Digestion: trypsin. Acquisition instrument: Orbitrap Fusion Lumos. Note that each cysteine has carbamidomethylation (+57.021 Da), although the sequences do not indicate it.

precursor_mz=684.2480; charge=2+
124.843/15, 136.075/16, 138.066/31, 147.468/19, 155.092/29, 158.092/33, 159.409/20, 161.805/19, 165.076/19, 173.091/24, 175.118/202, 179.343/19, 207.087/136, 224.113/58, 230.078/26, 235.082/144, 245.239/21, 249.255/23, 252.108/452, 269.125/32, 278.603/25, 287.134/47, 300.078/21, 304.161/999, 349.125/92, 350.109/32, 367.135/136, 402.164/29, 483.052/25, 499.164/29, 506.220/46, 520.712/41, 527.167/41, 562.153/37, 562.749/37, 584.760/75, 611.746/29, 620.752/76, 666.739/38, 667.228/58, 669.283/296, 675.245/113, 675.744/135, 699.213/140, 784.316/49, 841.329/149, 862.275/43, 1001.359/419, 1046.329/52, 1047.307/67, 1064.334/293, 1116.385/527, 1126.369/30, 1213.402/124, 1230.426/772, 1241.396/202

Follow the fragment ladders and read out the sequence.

The uncharged mass of the precursor at m/z 684.2480 (2+) is 1366.481 Da.

We read the y series from the C-terminus, starting from water plus a proton (19.018):
y1 175.118: +156.100 = R
y2 304.161: +129.043 = E
y4 506.220: +202.059 = a gap that may be A + M, or D + S (this step gives no order)
y5 669.283: +163.063 = Y
y7 841.329: +172.046 = a gap that may be D + G (this step gives no order)
y8 1001.359: +160.030 = C(+57.02)
y9 1116.385: +115.026 = D
y10 1230.426: +114.041 = N
From the final y ion to the whole peptide (MH+): 137.06 = H

b ladder, starting at 1.007 for a proton, read from the N-terminus:
b2 252.108: +251.101 = a gap that may be H + N (this step gives no order)
b3 367.135: +115.027 = D
b4 527.167: +160.032 = C(+57.02)
b6 699.213: +172.046 = a gap that may be D + G (this step gives no order)
b7 862.275: +163.062 = Y
b9 1064.334: +202.059 = a gap that may be A + M, or D + S (this step gives no order)
From the last b ion up to MH+ less water: 285.14 = a gap that may be E + R, or V + W (this step gives no order)

The steps fix HNDC[gap 172.046]Y[gap 202.059]ER, where a mass stands for residues that they leave open.

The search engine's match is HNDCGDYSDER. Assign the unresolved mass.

- GD: calculated 172.048, observed 172.046
- SD: calculated 202.059, observed 202.059
Its calculated mass is 1366.484 Da, and the precursor gives 1366.481.

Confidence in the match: confident, 99%
Interpreted peaks: imm(Y) at 136.08 | y1-NH3 at 158.09 | y1 at 175.12 | a2 at 224.11 | internal ND at 230.08 | b2-NH3 at 235.08 | b2 at 252.11 | y2-NH3 at 287.13 | y2 at 304.16 | b3-H2O at 349.13 | b6++ at 350.11 | b3 at 367.14 | y3-NH3 at 402.16 | y4 at 506.22 | b4 at 527.17 | y5 at 669.28 | precursor-H2O++ at 675.25 | precursor-H2O++ M+1 at 675.74 | b6 at 699.21 | y7 at 841.33 | b7 at 862.28 | y8 at 1001.36 | b9-H2O at 1046.33 | b9-NH3 at 1047.31 | b9 at 1064.33 | y9 at 1116.39 | y10-NH3 at 1213.40 | y10 at 1230.43